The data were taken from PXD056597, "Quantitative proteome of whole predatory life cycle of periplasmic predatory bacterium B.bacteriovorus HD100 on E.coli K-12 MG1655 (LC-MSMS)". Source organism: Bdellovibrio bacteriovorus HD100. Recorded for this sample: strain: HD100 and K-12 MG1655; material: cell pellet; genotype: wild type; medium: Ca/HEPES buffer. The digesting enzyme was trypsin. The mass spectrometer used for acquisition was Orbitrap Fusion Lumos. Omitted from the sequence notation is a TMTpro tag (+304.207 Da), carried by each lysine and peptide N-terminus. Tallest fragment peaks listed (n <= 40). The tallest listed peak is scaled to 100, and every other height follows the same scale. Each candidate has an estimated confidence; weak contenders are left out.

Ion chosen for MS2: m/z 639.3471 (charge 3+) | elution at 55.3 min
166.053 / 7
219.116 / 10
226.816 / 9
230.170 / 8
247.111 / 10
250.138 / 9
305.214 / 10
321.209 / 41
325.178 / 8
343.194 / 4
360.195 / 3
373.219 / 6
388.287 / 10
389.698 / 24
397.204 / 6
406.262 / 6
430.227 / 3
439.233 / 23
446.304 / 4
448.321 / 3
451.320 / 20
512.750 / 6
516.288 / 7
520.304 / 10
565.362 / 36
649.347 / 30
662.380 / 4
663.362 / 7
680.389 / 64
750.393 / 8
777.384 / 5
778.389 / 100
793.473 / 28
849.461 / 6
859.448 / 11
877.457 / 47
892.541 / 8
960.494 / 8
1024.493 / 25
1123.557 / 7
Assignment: TNEEVM[+15.9949]VIDNK (secure, 99%)
PTMs: oxidation on M6
Mass error: -1.2 ppm
Cleavages seen: 10 of 10
Protein: Putative regulator for granula-associated protein (Bd0223, Q6MR75)
Protein positions: 47-57
Organism: Bdellovibrio bacteriovorus
Residues the ladder does not order: none
Peak annotations: 219.116 is int VM[+15.9949]-CO, 247.111 is int VM[+15.9949], 305.214 is whole tag, 360.195 is int M[+15.9949]VI, 406.262 is b1, 451.320 is y1, 520.304 is b2, 565.362 is y2, 649.347 is b3, 662.380 is y3-H2O, 663.362 is y3-NH3, 680.389 is y3, 750.393 is a4, 778.389 is b4, 793.473 is y4, 849.461 is a5, 859.448 is b5-H2O, 877.457 is b5, 892.541 is y5, 960.494 is b6-CH4SO, 1024.493 is b6, 1123.557 is b7